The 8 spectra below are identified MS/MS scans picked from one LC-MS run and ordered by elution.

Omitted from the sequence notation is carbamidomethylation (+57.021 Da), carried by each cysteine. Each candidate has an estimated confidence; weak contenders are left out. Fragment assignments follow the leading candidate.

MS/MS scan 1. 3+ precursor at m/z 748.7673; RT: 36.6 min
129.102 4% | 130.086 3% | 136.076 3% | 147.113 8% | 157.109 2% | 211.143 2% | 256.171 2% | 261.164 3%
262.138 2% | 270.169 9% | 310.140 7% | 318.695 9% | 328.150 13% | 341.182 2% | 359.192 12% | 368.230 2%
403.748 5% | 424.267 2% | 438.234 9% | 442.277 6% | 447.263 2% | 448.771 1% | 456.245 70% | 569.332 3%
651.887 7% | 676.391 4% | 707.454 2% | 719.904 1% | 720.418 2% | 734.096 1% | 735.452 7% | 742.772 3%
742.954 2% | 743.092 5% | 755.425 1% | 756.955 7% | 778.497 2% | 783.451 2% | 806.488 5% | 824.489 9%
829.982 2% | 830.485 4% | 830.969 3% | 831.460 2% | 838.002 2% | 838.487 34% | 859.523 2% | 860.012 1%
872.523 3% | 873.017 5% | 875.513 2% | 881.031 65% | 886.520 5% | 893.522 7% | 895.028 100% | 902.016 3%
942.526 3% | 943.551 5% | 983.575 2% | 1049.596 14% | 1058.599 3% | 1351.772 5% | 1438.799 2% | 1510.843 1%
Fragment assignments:
129.10: y1-H2O+
130.09: y1-NH3+
136.08: imm(Y)
147.11: y1+
211.14: int(PL)
261.16: b5-H2O++
262.14: y2+
270.17: b5++
310.14: int(PPD)
318.70: b6++
341.18: y3-H2O+
359.19: y3+
368.23: b7++
403.75: b8++
424.27: b4-H2O+
438.23: y4-H2O+
442.28: b4+
447.26: b9++
456.25: y4+
569.33: y5+
651.89: b13++
676.39: y12++
707.45: a7+
719.90: y13++
735.45: b7+
743.09: parent-NH3+++
755.43: y14++
756.96: b15++
778.50: a8+
806.49: b8+
838.49: b16++
875.51: b9-H2O+
886.52: b17-NH3++
893.52: b9+
895.03: b17++
902.02: y17++
942.53: y8+
943.55: b18++
983.58: b19-NH3++
1049.60: b20++
1351.77: y12+
1438.80: y13+
Plausible peptides:
1) RAITPPVASPVGRPLYLPPDK, 99%
Bonds covered: 13 of 20

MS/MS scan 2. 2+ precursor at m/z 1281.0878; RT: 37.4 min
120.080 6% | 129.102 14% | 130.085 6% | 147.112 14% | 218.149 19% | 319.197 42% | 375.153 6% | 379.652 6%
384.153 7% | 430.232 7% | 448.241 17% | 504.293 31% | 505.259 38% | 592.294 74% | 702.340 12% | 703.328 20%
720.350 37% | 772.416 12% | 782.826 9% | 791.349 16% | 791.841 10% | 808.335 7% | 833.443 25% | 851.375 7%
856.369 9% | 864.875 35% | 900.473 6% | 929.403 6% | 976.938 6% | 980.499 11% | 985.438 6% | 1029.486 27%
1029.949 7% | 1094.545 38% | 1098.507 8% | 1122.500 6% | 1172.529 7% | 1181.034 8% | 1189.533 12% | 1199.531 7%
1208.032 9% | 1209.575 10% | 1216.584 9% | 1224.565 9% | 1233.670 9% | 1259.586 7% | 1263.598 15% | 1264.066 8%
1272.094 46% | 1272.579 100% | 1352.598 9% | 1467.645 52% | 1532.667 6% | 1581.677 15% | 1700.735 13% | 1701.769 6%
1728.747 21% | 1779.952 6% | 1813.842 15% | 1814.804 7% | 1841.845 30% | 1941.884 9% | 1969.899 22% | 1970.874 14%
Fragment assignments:
120.08: imm(F)
129.10: y1-H2O+
130.09: y1-NH3+
147.11: y1+
218.15: y2+
319.20: y3+
375.15: int(SGET)
430.23: y4-H2O+
448.24: y4+
504.29: b4+
505.26: y5+
592.29: y6+
702.34: y7-H2O+
703.33: y7-NH3+
720.35: y7+
772.42: b7+
782.83: b13-NH3++
791.35: b13++
833.44: y8+
856.37: b14-NH3++
864.88: b14++
900.47: b8+
976.94: b16-NH3++
980.50: y9+
985.44: b16++
1094.55: y10+
1098.51: y19-H2O++
1172.53: b20++
1181.03: y20++
1189.53: b10+
1199.53: b21-NH3++
1208.03: b21++
1209.58: y11+
1224.57: y21++
1272.09: parent-H2O++
1272.58: parent-NH3++
1352.60: b11+
1467.65: b12+
1532.67: y13+
1581.68: b13+
1728.75: b14+
1813.84: a15+
1841.85: b15+
1941.88: a16+
1969.90: b16+
Plausible peptides:
1) ISFRPGNQECYDNFLQSGETAK, 99%
Bonds covered: 18 of 21

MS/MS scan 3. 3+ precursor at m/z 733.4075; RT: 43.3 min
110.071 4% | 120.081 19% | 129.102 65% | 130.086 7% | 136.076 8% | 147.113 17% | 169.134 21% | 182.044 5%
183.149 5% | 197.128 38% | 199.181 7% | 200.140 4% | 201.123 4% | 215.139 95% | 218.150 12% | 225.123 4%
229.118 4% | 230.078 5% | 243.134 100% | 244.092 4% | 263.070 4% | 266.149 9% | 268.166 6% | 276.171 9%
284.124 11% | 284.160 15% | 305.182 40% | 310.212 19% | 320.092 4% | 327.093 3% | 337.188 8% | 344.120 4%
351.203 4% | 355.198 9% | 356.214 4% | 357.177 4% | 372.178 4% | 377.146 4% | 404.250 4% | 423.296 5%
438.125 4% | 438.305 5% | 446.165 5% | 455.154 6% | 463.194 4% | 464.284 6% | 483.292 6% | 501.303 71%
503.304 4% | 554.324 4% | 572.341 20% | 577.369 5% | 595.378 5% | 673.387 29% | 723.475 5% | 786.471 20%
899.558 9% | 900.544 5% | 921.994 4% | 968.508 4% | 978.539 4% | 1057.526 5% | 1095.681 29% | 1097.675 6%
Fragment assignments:
120.08: imm(F)
129.10: y1-H2O+
130.09: y1-NH3+
147.11: y1+
169.13: int(PV-CO)
197.13: int(PV)
200.14: y2-H2O+
201.12: y2-NH3+
215.14: a2+
218.15: y2+
225.12: b2-H2O+
230.08: int(ND)
243.13: b2+
244.09: int(EN)
266.15: int(PVS-H2O)
268.17: int(APV)
276.17: int(FK)
284.16: int(PVS)
305.18: y3+
310.21: int(PVI)
344.12: int(NDGG)
355.20: int(APVS)
356.21: b3+
357.18: int(IEN)
372.18: int(EIE)
377.15: int(DGGF)
404.25: y4+
423.30: int(PVII)
438.31: int(KPVI)
483.29: y5-H2O+
501.30: y5+
554.32: y6-H2O+
572.34: y6+
595.38: int(PVIITA)
673.39: y7+
786.47: y8+
899.56: y9+
921.99: y18++
978.54: y19++
1095.68: y11+
Plausible peptides:
1) LEIENDGGFKPVIITAPVSAK, 99%
Bonds covered: 12 of 20

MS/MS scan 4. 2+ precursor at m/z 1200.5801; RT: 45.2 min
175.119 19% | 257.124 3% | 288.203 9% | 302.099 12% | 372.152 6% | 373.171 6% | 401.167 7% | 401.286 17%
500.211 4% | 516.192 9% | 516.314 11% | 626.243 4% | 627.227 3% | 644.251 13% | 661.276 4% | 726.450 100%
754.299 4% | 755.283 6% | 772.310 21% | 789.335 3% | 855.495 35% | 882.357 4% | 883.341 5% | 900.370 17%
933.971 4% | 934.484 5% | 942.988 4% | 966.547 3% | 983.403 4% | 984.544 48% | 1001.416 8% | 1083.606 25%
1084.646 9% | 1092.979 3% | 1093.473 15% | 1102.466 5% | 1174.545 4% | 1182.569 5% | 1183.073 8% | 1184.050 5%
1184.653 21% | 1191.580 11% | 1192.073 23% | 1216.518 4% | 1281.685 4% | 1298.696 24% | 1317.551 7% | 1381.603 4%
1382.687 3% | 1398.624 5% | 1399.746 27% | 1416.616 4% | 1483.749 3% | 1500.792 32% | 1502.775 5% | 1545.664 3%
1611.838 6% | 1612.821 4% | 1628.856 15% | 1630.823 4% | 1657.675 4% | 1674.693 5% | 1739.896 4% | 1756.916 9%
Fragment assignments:
175.12: y1+
257.12: int(QQ)
288.20: y2+
302.10: b3+
372.15: int(DQQ)
373.17: a4+
401.17: b4+
401.29: y3+
500.21: int(DQQQ)
516.19: b5+
516.31: y4+
626.24: b6-H2O+
627.23: b6-NH3+
644.25: b6+
726.45: y6+
754.30: b7-H2O+
755.28: b7-NH3+
772.31: b7+
855.50: y7+
882.36: b8-H2O+
883.34: b8-NH3+
900.37: b8+
942.99: y16++
983.40: b9-H2O+
984.54: y8+
1001.42: b9+
1083.61: y9+
1102.47: b10+
1184.65: y10+
1191.58: parent-H2O++
1192.07: parent-NH3++
1216.52: b11+
1298.70: y11+
1317.55: b12+
1398.62: b13-H2O+
1399.75: y12+
1416.62: b13+
1500.79: y13+
1545.66: b14+
1628.86: y14+
1657.68: b15-NH3+
1739.90: y15-NH3+
1756.92: y15+
Plausible peptides:
1) ADDVDQQQTTNTVEEPLDLIR, 99%
Bonds covered: 17 of 20

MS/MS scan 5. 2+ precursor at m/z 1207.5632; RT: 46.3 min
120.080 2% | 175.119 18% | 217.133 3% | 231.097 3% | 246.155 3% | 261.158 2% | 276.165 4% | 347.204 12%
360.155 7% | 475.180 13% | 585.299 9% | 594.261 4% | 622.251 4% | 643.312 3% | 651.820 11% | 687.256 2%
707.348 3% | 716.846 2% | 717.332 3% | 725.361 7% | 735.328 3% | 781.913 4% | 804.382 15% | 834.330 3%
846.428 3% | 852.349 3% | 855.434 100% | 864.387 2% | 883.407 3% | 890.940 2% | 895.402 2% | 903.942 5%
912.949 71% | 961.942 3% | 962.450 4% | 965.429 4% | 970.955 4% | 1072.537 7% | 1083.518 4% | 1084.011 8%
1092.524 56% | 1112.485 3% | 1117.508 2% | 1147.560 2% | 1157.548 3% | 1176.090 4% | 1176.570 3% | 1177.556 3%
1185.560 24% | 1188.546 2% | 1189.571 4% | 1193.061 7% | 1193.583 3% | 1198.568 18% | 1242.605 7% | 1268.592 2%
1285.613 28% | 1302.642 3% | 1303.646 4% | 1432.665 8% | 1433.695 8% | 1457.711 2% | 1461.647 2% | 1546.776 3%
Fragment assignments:
120.08: imm(F)
175.12: y1+
231.10: b2+
246.16: y2+
261.16: int(FL)
347.20: y3+
360.16: int(PFD)
475.18: int(PFDD)
622.25: int(PFDDF)
643.31: y13-NH3++
651.82: y13++
687.26: b6-H2O+
716.85: y14-NH3++
725.36: y14++
781.91: y15++
804.38: y8+
834.33: b7-H2O+
846.43: y16-H2O++
852.35: b7+
855.43: y16++
903.94: y17-H2O++
912.95: y17++
961.94: y18-NH3++
962.45: y18-NH3++ isotope
965.43: b8+
1083.52: y20-H2O++
1084.01: y20-NH3++
1092.52: y20++
1112.49: b9+
1117.51: y11-NH3+
1188.55: y12-NH3+
1198.57: parent-H2O++
1285.61: y13-NH3+
1302.64: y13+
1303.65: y13+ isotope
1432.67: y14-NH3+
Plausible peptides:
1) TEPFDDFLFPASSRPSGSETAR, 90%
Bonds covered: 10 of 21

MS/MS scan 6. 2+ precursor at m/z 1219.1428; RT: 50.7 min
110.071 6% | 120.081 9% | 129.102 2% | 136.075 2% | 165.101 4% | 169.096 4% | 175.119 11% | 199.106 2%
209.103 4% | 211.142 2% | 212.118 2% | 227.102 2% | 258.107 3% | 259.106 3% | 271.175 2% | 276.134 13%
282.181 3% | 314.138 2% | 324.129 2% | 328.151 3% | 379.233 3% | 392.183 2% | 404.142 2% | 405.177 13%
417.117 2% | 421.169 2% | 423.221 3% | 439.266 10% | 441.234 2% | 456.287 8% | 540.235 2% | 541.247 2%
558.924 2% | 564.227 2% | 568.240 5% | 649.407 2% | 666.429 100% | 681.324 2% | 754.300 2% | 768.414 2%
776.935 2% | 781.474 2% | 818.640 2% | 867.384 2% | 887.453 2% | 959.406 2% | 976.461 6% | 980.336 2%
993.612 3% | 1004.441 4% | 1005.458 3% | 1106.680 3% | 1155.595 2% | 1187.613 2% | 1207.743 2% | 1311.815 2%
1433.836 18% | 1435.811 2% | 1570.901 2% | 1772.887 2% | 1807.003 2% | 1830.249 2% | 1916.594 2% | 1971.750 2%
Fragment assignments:
110.07: imm(H)
120.08: imm(F)
136.08: imm(Y)
169.10: int(PA)
175.12: y1+
199.11: int(PE-CO)
209.10: int(AH)
211.14: int(PL)
227.10: int(PE)
258.11: int(QE)
259.11: b2-NH3+
271.18: y2-NH3+
276.13: b2+
282.18: int(LPA)
324.13: int(DAH)
328.15: int(PET)
379.23: int(PLPA)
392.18: int(YID)
405.18: b3+
421.17: int(QEY)
423.22: int(DPLP)
439.27: y4-NH3+
441.23: int(PETI)
456.29: y4+
568.24: b4+
649.41: y6-NH3+
666.43: y6+
681.32: b5+
776.94: y14-H2O++
867.38: b7+
993.61: y9+
1004.44: b8+
1106.68: y10+
1207.74: y11+
1433.84: y13+
1570.90: y14+
Plausible peptides:
1) FQEYIDAHPETIVLDPLPAIR, 99%
Bonds covered: 12 of 20

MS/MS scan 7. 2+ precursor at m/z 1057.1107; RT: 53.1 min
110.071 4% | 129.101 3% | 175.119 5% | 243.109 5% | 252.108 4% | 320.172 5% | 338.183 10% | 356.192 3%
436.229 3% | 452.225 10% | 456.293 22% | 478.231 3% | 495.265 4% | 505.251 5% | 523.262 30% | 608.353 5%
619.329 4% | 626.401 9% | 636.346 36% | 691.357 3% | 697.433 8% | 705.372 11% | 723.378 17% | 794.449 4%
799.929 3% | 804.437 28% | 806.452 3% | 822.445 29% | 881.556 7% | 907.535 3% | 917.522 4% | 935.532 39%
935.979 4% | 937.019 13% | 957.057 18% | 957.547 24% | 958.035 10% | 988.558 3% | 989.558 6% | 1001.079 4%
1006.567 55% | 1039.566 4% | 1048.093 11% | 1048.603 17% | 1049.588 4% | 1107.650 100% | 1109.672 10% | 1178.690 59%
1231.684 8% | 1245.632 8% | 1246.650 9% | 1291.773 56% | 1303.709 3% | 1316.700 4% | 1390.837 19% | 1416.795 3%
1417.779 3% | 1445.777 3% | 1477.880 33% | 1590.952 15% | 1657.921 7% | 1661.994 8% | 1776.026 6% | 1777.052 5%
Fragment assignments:
110.07: imm(H)
175.12: y1+
252.11: int(HN)
320.17: b3-H2O+
338.18: b3+
436.23: int(HNAL)
452.23: b4+
456.29: y4+
495.27: a5+
505.25: b5-H2O+
523.26: b5+
608.35: a6+
626.40: y6+
636.35: b6+
697.43: y7+
705.37: b7-H2O+
723.38: b7+
794.45: a8+
804.44: b8-H2O+
822.45: b8+
881.56: y9+
907.54: a9+
917.52: b9-H2O+
935.53: b9+
957.06: y19++
988.56: b10-H2O+
1006.57: b10+
1048.09: parent-H2O++
1048.60: parent-NH3++
1107.65: y11+
1178.69: y12+
1291.77: y13+
1303.71: b13+
1390.84: y14+
1416.80: b14+
1477.88: y15+
1590.95: y16+
1657.92: b17+
1661.99: y17+
1776.03: y18+
Plausible peptides:
1) LSHNALSVLAPEALAGLPALR, 99%
Bonds covered: 15 of 20

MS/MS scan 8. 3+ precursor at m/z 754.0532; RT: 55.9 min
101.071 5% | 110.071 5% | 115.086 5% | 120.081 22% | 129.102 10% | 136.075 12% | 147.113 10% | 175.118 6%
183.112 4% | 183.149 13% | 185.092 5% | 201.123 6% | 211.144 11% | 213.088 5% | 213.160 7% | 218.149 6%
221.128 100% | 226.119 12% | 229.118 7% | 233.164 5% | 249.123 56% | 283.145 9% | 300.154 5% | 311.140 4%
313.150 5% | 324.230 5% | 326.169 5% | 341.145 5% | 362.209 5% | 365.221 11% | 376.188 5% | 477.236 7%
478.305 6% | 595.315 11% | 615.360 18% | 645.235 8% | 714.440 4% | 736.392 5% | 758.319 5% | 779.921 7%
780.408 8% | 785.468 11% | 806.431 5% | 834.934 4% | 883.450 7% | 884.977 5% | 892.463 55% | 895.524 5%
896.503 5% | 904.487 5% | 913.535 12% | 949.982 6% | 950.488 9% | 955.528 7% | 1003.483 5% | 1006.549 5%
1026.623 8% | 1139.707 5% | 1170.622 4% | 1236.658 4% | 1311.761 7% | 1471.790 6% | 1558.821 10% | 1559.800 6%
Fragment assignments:
101.07: imm(Q)
110.07: imm(H)
120.08: imm(F)
129.10: y1-H2O+
147.11: y1+
183.11: y3++
185.09: int(DP-CO)
201.12: y2-NH3+
213.09: int(DP)
218.15: y2+
221.13: a2+
226.12: int(PQ)
229.12: int(LD)
249.12: b2+
313.15: int(PQS)
341.15: int(DPQ)
362.21: b3+
365.22: y3+
376.19: int(FLD)
477.24: b4+
478.31: y4+
615.36: y5+
645.24: int(PQSCGD)
714.44: y6+
736.39: y13++
779.92: y14++
785.47: y7+
834.93: y15-H2O++
883.45: y16-H2O++
892.46: y16++
896.50: y8-NH3+
913.54: y8+
949.98: y17++
950.49: y17++ isotope
1026.62: y9+
1139.71: y10+
1311.76: y12+
1471.79: y13+
1558.82: y14+
Plausible peptides:
1) TFLDPQSCGDLLQAVHLFAK, 99%
Bonds covered: 16 of 19

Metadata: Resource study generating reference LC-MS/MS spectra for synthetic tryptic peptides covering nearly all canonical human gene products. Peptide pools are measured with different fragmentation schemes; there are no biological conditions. Conditions of this sample: run type: standard. Fragmentation method: HCD. Origin: chemical peptide synthesis.